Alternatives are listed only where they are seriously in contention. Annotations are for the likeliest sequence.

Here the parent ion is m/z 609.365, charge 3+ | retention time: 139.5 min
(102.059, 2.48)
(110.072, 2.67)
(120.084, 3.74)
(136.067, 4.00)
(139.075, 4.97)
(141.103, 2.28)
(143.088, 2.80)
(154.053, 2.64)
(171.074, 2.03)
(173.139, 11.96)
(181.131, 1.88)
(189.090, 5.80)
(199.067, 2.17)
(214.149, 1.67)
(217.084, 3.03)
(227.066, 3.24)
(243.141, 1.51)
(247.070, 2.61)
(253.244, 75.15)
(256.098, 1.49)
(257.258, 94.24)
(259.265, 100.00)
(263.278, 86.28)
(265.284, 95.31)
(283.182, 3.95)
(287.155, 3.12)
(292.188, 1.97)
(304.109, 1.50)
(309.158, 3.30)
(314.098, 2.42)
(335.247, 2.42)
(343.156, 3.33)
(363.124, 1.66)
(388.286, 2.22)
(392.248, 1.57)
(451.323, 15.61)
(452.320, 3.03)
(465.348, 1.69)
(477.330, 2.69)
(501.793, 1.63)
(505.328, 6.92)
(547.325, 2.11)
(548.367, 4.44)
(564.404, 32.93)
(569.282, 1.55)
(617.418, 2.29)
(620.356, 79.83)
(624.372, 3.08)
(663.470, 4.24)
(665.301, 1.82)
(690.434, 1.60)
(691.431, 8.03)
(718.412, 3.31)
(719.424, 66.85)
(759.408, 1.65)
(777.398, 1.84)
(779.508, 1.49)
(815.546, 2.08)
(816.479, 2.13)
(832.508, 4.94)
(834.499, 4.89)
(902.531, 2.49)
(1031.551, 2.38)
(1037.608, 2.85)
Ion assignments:
392.248,b1
451.323,y1
477.330,a2
505.328,b2
564.404,y2
620.356,b3
663.470,y3
691.431,a4
719.424,b4
832.508,b5
Shortlist:
1. (tmtpro)-SLDVLSEDVLK(tmtpro) | 0.99
Mods: a TMTpro tag on the N-terminus and a TMTpro tag on K11; Bonds covered: 8 of 10; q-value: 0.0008; Stretches of unproven order: S6-D8

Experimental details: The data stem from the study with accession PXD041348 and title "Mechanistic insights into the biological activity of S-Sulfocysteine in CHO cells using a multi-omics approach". In terms of species, the sample is from Cricetulus griseus. Conditions of this sample: run type: fraction series; strain: CHO-K1 GS; material: cells; extract: tryptic peptides, high pH reversed-phase fraction; fraction: fraction 2. The peptides come from proteins digested with trypsin. MS used: timsTOF Pro.